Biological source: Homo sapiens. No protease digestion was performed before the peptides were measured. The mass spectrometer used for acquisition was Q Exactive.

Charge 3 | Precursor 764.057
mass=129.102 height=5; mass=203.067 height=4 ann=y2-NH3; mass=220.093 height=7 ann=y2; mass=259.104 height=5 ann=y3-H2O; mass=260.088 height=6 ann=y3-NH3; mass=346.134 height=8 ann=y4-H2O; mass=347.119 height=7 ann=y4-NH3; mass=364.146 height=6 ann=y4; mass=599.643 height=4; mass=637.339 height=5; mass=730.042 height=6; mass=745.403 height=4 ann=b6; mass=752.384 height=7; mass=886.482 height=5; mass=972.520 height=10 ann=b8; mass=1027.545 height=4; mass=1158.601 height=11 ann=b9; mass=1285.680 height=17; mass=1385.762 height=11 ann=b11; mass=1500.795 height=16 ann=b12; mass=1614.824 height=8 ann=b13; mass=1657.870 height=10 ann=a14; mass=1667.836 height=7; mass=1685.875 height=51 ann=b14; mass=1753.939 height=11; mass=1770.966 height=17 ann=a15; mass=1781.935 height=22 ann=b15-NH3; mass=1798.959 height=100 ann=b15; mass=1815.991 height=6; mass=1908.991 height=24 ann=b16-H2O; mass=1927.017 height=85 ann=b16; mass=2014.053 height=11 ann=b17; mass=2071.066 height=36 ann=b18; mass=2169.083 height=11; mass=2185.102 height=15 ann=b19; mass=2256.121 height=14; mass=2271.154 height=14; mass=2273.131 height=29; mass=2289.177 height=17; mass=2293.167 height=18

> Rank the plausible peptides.
YPREAKVQWKVDNALQSGNS, probability 0.99